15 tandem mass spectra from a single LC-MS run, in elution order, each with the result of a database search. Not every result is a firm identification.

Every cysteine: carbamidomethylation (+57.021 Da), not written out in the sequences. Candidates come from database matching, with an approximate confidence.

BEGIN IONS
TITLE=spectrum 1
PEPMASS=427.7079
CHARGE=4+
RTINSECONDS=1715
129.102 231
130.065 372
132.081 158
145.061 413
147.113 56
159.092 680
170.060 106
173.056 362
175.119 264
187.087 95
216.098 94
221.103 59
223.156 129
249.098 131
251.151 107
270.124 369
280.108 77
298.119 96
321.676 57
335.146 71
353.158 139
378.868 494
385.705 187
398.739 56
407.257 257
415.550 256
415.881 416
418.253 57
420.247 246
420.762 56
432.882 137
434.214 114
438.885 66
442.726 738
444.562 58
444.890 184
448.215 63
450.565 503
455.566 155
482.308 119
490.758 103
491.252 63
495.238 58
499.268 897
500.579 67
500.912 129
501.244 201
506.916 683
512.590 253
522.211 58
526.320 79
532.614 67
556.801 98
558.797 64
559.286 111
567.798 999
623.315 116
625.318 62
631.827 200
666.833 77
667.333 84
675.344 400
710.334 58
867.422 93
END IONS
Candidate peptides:
- (+43.01)-EWSQHINGASHSRR (confidence 99%)
Molecular formula: C70H106N28O23 | Precursor error: +2.3 ppm | Cleavages seen: 10 of 13 | Stretches of unproven order: G8-A9, S10-H11, S12-R13
What each peak is: 175.12 -> y1 | 418.25 -> y3 | 321.68 -> y5++ | 385.71 -> y7++ | 442.73 -> y8++ | 499.27 -> y9++ | 567.80 -> y10++ | 378.87 -> y10+++ | 631.83 -> y11++ | 675.34 -> y12++ | 450.57 -> y12+++ | 512.59 -> y13+++ | 173.06 -> b1 | 625.32 -> y5-NH3 | 867.42 -> y8-NH3 | 434.21 -> y8-NH3++ | 490.76 -> y9-NH3++ | 558.80 -> y10-H2O++ | 559.29 -> y10-NH3++ | 623.32 -> y11-NH3++ | 666.83 -> y12-NH3++ | 145.06 -> a1 | 216.10 -> SQ internal | 223.16 -> HI-CO internal | 251.15 -> HI internal | 335.15 -> SQH-H2O internal | 353.16 -> SQH internal | 159.09 -> imm(W) | 667.33 -> y12-NH3++ isotope

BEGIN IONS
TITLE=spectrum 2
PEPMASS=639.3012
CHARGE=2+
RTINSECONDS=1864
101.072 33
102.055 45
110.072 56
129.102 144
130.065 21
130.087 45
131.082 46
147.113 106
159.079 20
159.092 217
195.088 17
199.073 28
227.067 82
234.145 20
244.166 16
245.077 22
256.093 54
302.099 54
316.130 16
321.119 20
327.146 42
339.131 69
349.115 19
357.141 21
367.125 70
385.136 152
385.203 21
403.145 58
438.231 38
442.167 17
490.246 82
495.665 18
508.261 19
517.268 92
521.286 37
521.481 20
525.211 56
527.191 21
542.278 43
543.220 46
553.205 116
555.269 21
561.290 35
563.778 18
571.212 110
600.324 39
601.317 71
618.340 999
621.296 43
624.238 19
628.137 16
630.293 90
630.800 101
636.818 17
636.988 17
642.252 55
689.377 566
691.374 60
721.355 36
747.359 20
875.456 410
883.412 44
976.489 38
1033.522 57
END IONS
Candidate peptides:
- EDGTWAPMRSK (confidence 99%)
Molecular formula: C54H84N16O18S | Precursor error: +0.6 ppm | Cleavages seen: 8 of 10 | Stretches of unproven order: E1-D2, M8-R9
What each peak is: 147.11 -> y1 | 234.15 -> y2 | 521.29 -> y4 | 618.34 -> y5 | 689.38 -> y6 | 875.46 -> y7 | 438.23 -> y7++ | 1033.52 -> y9 | 517.27 -> y9++ | 245.08 -> b2 | 302.10 -> b3 | 403.15 -> b4 | 129.10 -> y1-H2O | 130.09 -> y1-NH3 | 600.32 -> y5-H2O | 601.32 -> y5-NH3 | 508.26 -> y9-H2O++ | 227.07 -> b2-H2O | 385.14 -> b4-H2O | 571.21 -> b5-H2O | 642.25 -> b6-H2O | 102.06 -> a1 | 630.29 -> p-H2O++ | 385.20 -> PMR internal | 159.09 -> imm(W) | 630.80 -> p-H2O++ isotope

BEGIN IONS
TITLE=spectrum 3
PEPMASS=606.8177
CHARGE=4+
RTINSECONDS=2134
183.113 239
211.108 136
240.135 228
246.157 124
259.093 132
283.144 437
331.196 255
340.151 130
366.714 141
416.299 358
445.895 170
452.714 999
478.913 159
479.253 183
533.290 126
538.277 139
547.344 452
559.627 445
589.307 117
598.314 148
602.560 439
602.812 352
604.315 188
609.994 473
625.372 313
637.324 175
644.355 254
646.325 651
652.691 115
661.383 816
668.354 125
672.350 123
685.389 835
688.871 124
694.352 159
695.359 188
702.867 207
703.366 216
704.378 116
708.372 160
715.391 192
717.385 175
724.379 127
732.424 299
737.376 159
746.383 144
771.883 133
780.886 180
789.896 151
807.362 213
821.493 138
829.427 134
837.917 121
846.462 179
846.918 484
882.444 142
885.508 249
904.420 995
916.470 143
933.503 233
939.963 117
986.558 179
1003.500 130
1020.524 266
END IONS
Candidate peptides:
- (-17.03)-QVEEKPQRAQNISSNANMLRK (confidence 99%)
Molecular formula: C100H170N34O34S | Precursor error: +3.2 ppm | Cleavages seen: 13 of 20 | Stretches of unproven order: Q1-V2, P6-Q10, L19-K21
What each peak is: 416.30 -> y3 | 547.34 -> y4 | 661.38 -> y5 | 331.20 -> y5++ | 732.42 -> y6 | 366.71 -> y6++ | 846.46 -> y7 | 933.50 -> y8 | 1020.52 -> y9 | 609.99 -> y16+++ | 652.69 -> y17+++ | 211.11 -> b2 | 340.15 -> b3 | 589.31 -> b10++ | 646.33 -> b11++ | 702.87 -> b12++ | 746.38 -> b13++ | 789.90 -> b14++ | 846.92 -> b15++ | 882.44 -> b16++ | 644.36 -> y5-NH3 | 715.39 -> y6-NH3 | 916.47 -> y8-NH3 | 1003.50 -> y9-NH3 | 637.32 -> b11-H2O++ | 737.38 -> b13-H2O++ | 780.89 -> b14-H2O++ | 837.92 -> b15-H2O++ | 183.11 -> a2 | 602.56 -> p-NH3++++ | 259.09 -> EE internal | 695.36 -> PQRAQN internal | 602.81 -> p-NH3++++ isotope | 703.37 -> b12++ isotope

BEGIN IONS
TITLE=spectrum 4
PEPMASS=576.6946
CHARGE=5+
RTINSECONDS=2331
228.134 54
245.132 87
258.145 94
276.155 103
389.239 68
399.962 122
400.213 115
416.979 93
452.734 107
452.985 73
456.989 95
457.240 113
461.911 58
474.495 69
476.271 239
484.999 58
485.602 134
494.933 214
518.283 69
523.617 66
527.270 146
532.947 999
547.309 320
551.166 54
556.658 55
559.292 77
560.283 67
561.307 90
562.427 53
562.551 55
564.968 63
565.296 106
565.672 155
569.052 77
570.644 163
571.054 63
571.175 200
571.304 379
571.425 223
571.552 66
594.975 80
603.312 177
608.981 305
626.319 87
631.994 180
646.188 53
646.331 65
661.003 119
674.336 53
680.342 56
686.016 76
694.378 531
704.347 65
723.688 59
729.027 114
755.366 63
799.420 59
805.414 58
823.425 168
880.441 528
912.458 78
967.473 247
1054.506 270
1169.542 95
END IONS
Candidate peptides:
- RGMRSRPRANSGGVDLDSSGEFASIEK (confidence 90%)
Molecular formula: C117H195N41O42S | Precursor error: +9.1 ppm | Cleavages seen: 12 of 26 | Stretches of unproven order: R1-G13, D15-L16, E26-K27
What each peak is: 276.16 -> y2 | 389.24 -> y3 | 476.27 -> y4 | 547.31 -> y5 | 694.38 -> y6 | 823.43 -> y7 | 880.44 -> y8 | 967.47 -> y9 | 1054.51 -> y10 | 1169.54 -> y11 | 461.91 -> b13+++ | 494.93 -> b14+++ | 258.15 -> y2-H2O | 805.41 -> y7-H2O

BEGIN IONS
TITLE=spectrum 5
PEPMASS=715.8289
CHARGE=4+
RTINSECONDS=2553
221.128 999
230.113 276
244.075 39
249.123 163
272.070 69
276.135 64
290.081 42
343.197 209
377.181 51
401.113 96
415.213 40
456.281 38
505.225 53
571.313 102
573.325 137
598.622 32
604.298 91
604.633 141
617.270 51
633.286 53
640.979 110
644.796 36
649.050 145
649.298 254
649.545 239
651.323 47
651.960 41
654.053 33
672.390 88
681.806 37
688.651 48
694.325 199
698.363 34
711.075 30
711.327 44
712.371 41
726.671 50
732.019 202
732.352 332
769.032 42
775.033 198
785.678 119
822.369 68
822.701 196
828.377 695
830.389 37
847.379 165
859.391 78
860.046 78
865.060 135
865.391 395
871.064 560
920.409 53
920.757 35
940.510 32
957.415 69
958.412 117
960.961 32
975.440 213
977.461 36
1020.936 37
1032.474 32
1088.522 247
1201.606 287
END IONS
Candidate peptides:
- TFQCELCSYTCPRRSNLDRHMK picked at isotope +1 (confidence 90%)
Molecular formula: C117H187N39O37S4 | Cleavages seen: 8 of 21 | Stretches of unproven order: T1-F2, S8-D18, H20-K22
What each peak is: 415.21 -> y3 | 571.31 -> y4 | 960.96 -> y15++ | 640.98 -> y15+++ | 694.33 -> y16+++ | 732.02 -> y17+++ | 775.03 -> y18+++ | 828.38 -> y19+++ | 871.06 -> y20+++ | 249.12 -> b2 | 377.18 -> b3 | 1032.47 -> y16-NH3++ | 1088.52 -> y17-H2O++ | 221.13 -> a2 | 711.08 -> p-H2O++++ | 711.33 -> p-NH3++++ | 272.07 -> CE-H2O internal | 276.14 -> FQ internal | 290.08 -> CE internal | 732.35 -> y17+++ isotope

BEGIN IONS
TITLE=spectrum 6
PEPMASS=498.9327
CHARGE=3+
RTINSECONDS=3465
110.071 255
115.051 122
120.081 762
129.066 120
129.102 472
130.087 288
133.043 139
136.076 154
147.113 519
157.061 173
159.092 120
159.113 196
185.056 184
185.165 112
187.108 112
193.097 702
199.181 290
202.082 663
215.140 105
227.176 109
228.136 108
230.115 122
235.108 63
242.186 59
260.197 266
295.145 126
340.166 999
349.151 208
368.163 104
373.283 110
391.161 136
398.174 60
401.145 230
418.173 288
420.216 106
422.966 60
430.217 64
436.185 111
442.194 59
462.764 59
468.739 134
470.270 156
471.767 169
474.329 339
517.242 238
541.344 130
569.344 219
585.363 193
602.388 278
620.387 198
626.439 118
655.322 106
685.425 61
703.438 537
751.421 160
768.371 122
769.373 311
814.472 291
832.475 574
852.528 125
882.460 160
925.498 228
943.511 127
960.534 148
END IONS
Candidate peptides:
- SNFSVQETQTLLK (confidence 99%)
Molecular formula: C65H107N17O23 | Precursor error: +2.5 ppm | Cleavages seen: 11 of 12 | Stretches of unproven order: S1-N2
What each peak is: 147.11 -> y1 | 260.20 -> y2 | 373.28 -> y3 | 474.33 -> y4 | 602.39 -> y5 | 703.44 -> y6 | 832.48 -> y7 | 960.53 -> y8 | 202.08 -> b2 | 349.15 -> b3 | 436.19 -> b4 | 129.10 -> y1-H2O | 130.09 -> y1-NH3 | 242.19 -> y2-H2O | 585.36 -> y5-NH3 | 685.43 -> y6-H2O | 814.47 -> y7-H2O | 943.51 -> y8-NH3 | 471.77 -> y8-H2O++ | 185.06 -> b2-NH3 | 418.17 -> b4-H2O | 517.24 -> b5-H2O | 159.11 -> SV-CO internal | 187.11 -> SV internal | 199.18 -> LL-CO internal | 215.14 -> TL internal | 227.18 -> LL internal | 228.14 -> VQ internal | 230.12 -> TQ internal | 235.11 -> FS internal | 120.08 -> imm(F)

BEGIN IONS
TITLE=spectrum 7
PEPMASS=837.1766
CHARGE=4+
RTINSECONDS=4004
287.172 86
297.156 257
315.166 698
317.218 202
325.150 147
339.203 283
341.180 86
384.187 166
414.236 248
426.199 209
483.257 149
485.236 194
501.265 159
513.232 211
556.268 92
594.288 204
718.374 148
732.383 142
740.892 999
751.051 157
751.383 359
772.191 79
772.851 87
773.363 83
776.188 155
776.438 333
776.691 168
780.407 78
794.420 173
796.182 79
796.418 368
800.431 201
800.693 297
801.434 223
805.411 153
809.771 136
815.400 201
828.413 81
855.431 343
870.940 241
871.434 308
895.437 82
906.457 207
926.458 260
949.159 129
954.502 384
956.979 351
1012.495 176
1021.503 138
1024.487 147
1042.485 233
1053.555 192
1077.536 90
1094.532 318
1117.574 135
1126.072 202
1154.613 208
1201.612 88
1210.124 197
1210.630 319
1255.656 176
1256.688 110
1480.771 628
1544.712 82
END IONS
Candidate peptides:
- NSLVSPAQEPAPLQTAMEPQTTVVHNATDGIK picked at isotope +1 (confidence 90%)
Molecular formula: C143H234N40O50S | Cleavages seen: 18 of 31 | Stretches of unproven order: N1-L3, P6-E9, P10-A11, L13-Q14, P19-Q20, N26-D29, G30-K32
What each peak is: 317.22 -> y3 | 718.37 -> y7 | 855.43 -> y8 | 954.50 -> y9 | 1053.56 -> y10 | 1154.61 -> y11 | 1255.66 -> y12 | 1480.77 -> y14 | 740.89 -> y14++ | 805.41 -> y15++ | 870.94 -> y16++ | 906.46 -> y17++ | 956.98 -> y18++ | 1077.54 -> y20++ | 1126.07 -> y21++ | 751.05 -> y21+++ | 1210.12 -> y23++ | 315.17 -> b3 | 414.24 -> b4 | 501.27 -> b5 | 926.46 -> b9 | 1094.53 -> b11 | 732.38 -> y14-NH3++ | 796.42 -> y15-H2O++ | 1012.50 -> y19-NH3++ | 1117.57 -> y21-NH3++ | 1201.61 -> y23-NH3++ | 297.16 -> b3-H2O | 483.26 -> b5-H2O | 287.17 -> a3 | 339.20 -> PLQ internal | 384.19 -> SPAQ internal | 426.20 -> PAQE internal | 594.29 -> PAQEPA internal | 751.38 -> y21+++ isotope | 871.43 -> y16++ isotope | 1210.63 -> y23++ isotope

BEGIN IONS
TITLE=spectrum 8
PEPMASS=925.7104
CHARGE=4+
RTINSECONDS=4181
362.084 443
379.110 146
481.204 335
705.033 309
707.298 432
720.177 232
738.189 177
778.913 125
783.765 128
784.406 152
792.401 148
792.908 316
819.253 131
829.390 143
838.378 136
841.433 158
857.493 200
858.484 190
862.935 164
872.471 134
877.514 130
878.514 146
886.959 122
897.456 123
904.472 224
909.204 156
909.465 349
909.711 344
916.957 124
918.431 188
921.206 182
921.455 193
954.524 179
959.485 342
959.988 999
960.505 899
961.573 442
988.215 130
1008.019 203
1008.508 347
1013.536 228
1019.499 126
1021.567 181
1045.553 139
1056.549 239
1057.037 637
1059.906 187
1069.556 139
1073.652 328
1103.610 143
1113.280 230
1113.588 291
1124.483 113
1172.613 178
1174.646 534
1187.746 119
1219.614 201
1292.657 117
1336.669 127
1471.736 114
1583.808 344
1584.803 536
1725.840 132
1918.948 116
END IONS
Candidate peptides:
- CAMCDTVFTHKPLLSSHFDQ(+0.98)HLLPQRVSVFK (confidence 35%)
- CAMCDTVFTHKPLLSSHFDQHLLPQRVSVFK picked at isotope +1 (confidence 25%)
- another sequence or form (confidence 40%)
A deamidated peptide is hard to tell from a heavier isotope of the unmodified one.
What each peak is, assuming the first: 1073.65 -> y9 | 1013.54 -> y17++ | 783.77 -> y20+++ | 1021.57 -> y26+++ | 1059.91 -> y27+++ | 829.39 -> b14-NH3++ | 921.21 -> p-H2O++++ | 921.46 -> p-NH3++++

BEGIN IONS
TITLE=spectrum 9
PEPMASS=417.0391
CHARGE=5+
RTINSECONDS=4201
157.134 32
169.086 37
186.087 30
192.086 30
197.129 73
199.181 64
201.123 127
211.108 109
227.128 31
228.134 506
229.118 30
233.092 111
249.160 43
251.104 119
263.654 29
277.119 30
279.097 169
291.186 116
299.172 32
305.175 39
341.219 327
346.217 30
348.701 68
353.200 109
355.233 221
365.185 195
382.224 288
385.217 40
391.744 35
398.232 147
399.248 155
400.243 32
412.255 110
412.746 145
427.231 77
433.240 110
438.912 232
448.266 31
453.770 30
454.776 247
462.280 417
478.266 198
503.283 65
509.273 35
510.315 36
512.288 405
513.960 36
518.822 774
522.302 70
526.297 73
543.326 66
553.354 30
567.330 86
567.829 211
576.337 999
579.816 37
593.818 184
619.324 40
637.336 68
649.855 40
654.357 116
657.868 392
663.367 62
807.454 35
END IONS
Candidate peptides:
- VQLANQIYDLVDRHLRK (confidence 99%)
Molecular formula: C92H153N29O26 | Precursor error: +2.4 ppm | Cleavages seen: 12 of 16 | Stretches of unproven order: V1-Q2, H14-K17
What each peak is: 553.35 -> y4 | 355.23 -> y5++ | 412.75 -> y6++ | 462.28 -> y7++ | 518.82 -> y8++ | 346.22 -> y8+++ | 576.34 -> y9++ | 657.87 -> y10++ | 438.91 -> y10+++ | 228.13 -> b2 | 341.22 -> b3 | 412.26 -> b4 | 526.30 -> b5 | 654.36 -> b6 | 807.45 -> y6-NH3 | 453.77 -> y7-NH3++ | 567.33 -> y9-H2O++ | 211.11 -> b2-NH3 | 509.27 -> b5-NH3 | 637.34 -> b6-NH3 | 186.09 -> AN internal | 201.12 -> DL-CO internal | 229.12 -> DL internal | 251.10 -> YD-CO internal | 279.10 -> YD internal | 299.17 -> LAN internal | 427.23 -> QLAN internal

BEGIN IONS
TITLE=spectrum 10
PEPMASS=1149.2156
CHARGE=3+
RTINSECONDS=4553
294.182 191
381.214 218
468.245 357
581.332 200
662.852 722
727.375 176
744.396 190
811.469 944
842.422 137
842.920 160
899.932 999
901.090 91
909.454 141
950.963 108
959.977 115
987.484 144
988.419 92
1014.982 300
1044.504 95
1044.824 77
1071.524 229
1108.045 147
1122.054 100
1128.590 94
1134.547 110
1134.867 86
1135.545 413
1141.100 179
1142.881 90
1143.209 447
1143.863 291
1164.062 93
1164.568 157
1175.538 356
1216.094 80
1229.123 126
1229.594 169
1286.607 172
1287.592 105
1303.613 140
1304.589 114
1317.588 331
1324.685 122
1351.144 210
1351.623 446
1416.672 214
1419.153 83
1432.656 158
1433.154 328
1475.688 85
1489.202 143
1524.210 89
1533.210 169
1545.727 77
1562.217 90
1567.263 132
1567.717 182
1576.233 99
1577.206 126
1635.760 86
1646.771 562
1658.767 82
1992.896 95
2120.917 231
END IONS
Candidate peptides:
- AIERLLDRNQDETEDTELQGMNEYLSSFK picked at isotope +1 (confidence 90%)
Molecular formula: C145H230N40O55S | Cleavages seen: 17 of 28 | Stretches of unproven order: A1-D7, R8-D11, T13-E14, F28-K29
What each peak is: 294.18 -> y2 | 381.21 -> y3 | 468.25 -> y4 | 581.33 -> y5 | 744.40 -> y6 | 987.48 -> y8 | 1175.54 -> y10 | 1303.61 -> y11 | 1416.67 -> y12 | 1545.73 -> y13 | 1646.77 -> y14 | 2120.92 -> y18 | 1317.59 -> y22++ | 811.47 -> b7 | 1324.69 -> b11 | 662.85 -> b11++ | 727.38 -> b12++ | 842.42 -> b14++ | 899.93 -> b15++ | 1014.98 -> b17++ | 1071.52 -> b18++ | 1135.55 -> b19++ | 1164.06 -> b20++ | 1229.59 -> b21++ | 1286.61 -> b22++ | 1351.14 -> b23++ | 1432.66 -> b24++ | 1489.20 -> b25++ | 1576.23 -> b27++ | 1524.21 -> b26-NH3++ | 1567.72 -> b27-NH3++ | 1142.88 -> p-H2O+++ | 1143.21 -> p-NH3+++ | 842.92 -> b14++ isotope | 1164.57 -> b20++ isotope | 1433.15 -> b24++ isotope

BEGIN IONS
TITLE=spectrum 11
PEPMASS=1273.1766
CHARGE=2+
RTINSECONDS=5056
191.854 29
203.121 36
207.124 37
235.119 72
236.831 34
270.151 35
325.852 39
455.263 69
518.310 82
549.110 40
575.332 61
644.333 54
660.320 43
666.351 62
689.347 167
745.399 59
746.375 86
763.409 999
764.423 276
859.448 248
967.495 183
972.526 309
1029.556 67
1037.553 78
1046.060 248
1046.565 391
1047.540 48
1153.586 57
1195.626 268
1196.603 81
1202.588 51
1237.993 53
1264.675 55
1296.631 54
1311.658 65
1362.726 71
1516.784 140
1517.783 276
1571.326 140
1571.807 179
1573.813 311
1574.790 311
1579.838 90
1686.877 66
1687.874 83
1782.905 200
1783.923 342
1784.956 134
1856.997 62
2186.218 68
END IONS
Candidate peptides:
- (-17.03)-QMLVPHGLLGPGPIANGFPPGGPGGPK (confidence 90%)
Molecular formula: C118H181N31O30S | Precursor error: +3.0 ppm | Cleavages seen: 10 of 26 | Stretches of unproven order: Q1-H6, P11-G12, P13-N16, G17-F18, P20-G22, P23-K27
What each peak is: 455.26 -> y5 | 666.35 -> y8 | 763.41 -> y9 | 967.50 -> y11 | 1362.73 -> y15 | 1516.78 -> y17 | 1573.81 -> y18 | 1686.88 -> y19 | 1857.00 -> y21 | 689.35 -> b6 | 746.38 -> b7 | 859.45 -> b8 | 972.53 -> b9 | 1029.56 -> b10 | 1782.91 -> b18 | 1046.06 -> b22++ | 1037.55 -> y23-NH3++ | 1264.68 -> p-NH3++ | 207.12 -> PH-CO internal | 235.12 -> PH internal | 518.31 -> PHGLL internal | 575.33 -> PHGLLG internal | 1046.57 -> b22++ isotope | 1687.87 -> y19 isotope | 1783.92 -> b18 isotope

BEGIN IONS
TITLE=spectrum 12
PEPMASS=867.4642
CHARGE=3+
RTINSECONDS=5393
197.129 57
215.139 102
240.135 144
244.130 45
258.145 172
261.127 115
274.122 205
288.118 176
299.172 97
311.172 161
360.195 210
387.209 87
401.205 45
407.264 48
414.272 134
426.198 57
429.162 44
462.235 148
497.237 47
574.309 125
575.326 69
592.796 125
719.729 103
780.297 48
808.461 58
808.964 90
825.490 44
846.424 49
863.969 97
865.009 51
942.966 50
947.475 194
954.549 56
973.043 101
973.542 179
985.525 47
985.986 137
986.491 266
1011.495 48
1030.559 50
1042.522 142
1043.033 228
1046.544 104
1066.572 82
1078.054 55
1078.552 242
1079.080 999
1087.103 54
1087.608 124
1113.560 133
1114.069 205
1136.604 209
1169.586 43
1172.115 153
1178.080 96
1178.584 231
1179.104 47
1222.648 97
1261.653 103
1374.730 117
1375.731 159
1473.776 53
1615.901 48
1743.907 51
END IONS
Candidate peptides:
- (+43.01)-LTADPDSEIATTSLRVSLLCPLGK (confidence 90%)
Molecular formula: C111H190N30O39S | Precursor error: +6.9 ppm | Cleavages seen: 10 of 23 | Stretches of unproven order: S7-E8, A10-L19, P21-K24
What each peak is: 414.27 -> y4 | 574.31 -> y5 | 1615.90 -> y15 | 808.46 -> y15++ | 865.01 -> y16++ | 973.04 -> y18++ | 1030.56 -> y19++ | 1079.08 -> y20++ | 1136.60 -> y21++ | 1172.12 -> y22++ | 1222.65 -> y23++ | 258.15 -> b2 | 240.14 -> b2-H2O | 311.17 -> b3-H2O | 426.20 -> b4-H2O | 288.12 -> TAD internal | 387.21 -> LLC internal | 401.21 -> SEIA internal | 429.16 -> PDSE internal | 808.96 -> y15++ isotope | 973.54 -> y18++ isotope

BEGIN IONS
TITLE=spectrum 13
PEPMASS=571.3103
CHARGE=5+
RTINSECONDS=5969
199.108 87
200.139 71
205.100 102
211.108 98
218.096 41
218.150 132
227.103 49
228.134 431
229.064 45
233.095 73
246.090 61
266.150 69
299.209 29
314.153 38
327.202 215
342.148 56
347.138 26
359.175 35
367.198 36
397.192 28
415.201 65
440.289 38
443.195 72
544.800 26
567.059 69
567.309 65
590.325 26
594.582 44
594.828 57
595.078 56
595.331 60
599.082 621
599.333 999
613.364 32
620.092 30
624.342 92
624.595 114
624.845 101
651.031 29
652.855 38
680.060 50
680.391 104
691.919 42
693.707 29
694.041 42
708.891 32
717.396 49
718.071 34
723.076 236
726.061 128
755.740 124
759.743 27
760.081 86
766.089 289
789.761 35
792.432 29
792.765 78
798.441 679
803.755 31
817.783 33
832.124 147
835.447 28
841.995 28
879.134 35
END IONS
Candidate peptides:
- LNMTPEEAERWIVNLIRNARLDAK (confidence 90%)
Molecular formula: C124H206N38O37S | Precursor error: +0.9 ppm | Cleavages seen: 9 of 23 | Stretches of unproven order: L1-N2, A8-E9, R10-I12, V13-D22, A23-K24
What each peak is: 218.15 -> y2 | 691.92 -> y12++ | 613.36 -> y15+++ | 680.06 -> y17+++ | 723.08 -> y18+++ | 766.09 -> y19+++ | 798.44 -> y20+++ | 832.12 -> y21+++ | 228.13 -> b2 | 359.18 -> b3 | 879.13 -> b22+++ | 211.11 -> b2-NH3 | 342.15 -> b3-NH3 | 443.20 -> b4-NH3 | 200.14 -> a2 | 327.20 -> IVN internal | 347.14 -> NMT internal | 440.29 -> IVNL internal | 680.39 -> y17+++ isotope

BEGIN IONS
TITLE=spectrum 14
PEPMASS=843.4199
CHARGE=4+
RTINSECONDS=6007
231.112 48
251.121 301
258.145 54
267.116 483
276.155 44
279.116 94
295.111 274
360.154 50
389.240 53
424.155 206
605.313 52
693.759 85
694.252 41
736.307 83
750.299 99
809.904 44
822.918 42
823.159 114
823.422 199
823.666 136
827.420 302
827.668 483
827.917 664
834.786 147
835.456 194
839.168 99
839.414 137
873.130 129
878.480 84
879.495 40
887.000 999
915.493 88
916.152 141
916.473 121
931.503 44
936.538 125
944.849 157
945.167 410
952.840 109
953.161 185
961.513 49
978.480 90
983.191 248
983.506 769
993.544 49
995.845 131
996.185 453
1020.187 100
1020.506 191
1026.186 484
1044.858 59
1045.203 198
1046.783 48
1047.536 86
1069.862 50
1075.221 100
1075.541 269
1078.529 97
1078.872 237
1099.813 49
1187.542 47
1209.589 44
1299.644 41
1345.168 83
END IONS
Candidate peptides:
- M(+15.99)FEDSQDSCRNLVPVQRVVYNVLSELEK (confidence 90%)
Molecular formula: C144H232N40O49S2 | Precursor error: +5.1 ppm | Cleavages seen: 12 of 27 | Stretches of unproven order: D4-Q6, S8-N11, P14-Y20, N21-L23, S24-E25, E27-K28
What each peak is: 276.16 -> y2 | 389.24 -> y3 | 605.31 -> y5 | 931.50 -> y8 | 887.00 -> y15++ | 936.54 -> y16++ | 834.79 -> y21+++ | 873.13 -> y22+++ | 1026.19 -> y26+++ | 1075.22 -> y27+++ | 295.11 -> b2 | 424.16 -> b3 | 693.76 -> b11++ | 750.30 -> b12++ | 258.15 -> y2-H2O | 878.48 -> y15-NH3++ | 231.11 -> b2-CH4SO | 360.15 -> b3-CH4SO | 267.12 -> a2 | 827.42 -> p-CH4SO++++ | 839.17 -> p-NH3++++ | 827.67 -> p-CH4SO++++ isotope | 827.92 -> p-CH4SO++++ 2nd isotope | 839.41 -> p-NH3++++ isotope

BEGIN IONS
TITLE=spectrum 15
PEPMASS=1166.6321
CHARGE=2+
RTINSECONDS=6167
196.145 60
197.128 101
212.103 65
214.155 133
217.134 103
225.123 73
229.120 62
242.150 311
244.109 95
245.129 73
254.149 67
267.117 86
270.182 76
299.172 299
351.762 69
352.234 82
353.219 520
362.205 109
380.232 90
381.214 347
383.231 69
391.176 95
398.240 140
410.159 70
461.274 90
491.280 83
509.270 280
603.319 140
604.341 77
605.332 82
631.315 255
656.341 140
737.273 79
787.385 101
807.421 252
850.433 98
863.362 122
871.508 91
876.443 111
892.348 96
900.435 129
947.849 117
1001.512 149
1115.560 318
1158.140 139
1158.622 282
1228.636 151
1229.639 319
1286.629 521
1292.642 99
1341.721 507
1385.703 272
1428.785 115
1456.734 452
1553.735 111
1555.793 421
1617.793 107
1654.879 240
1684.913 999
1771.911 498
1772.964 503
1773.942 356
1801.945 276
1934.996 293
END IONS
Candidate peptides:
- QLGVYSPFVLLNTLMFFNTK (confidence 90%)
Molecular formula: C112H170N24O28S | Precursor error: +6.8 ppm | Cleavages seen: 12 of 19 | Stretches of unproven order: Q1-L2, Y5-S6, P7-V9, T13-L14, N18-K20
What each peak is: 362.21 -> y3 | 509.27 -> y4 | 656.34 -> y5 | 787.39 -> y6 | 1001.51 -> y8 | 1115.56 -> y9 | 1228.64 -> y10 | 1341.72 -> y11 | 1684.91 -> y14 | 1935.00 -> y16 | 242.15 -> b2 | 299.17 -> b3 | 398.24 -> b4 | 225.12 -> b2-NH3 | 380.23 -> b4-H2O | 381.21 -> b4-NH3 | 631.32 -> b6-NH3 | 214.16 -> a2 | 217.13 -> PF-CO internal | 245.13 -> PF internal | 270.18 -> LGV internal

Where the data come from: Source species: Homo sapiens. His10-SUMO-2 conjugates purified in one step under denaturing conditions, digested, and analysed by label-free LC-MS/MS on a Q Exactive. Experimental condition: strain: U2OS; treatment: untreated; time: 0 h; extract: His10-SUMO-2 conjugate purification (denaturing). Peptides were produced with trypsin as the protease. The fragments were produced by HCD.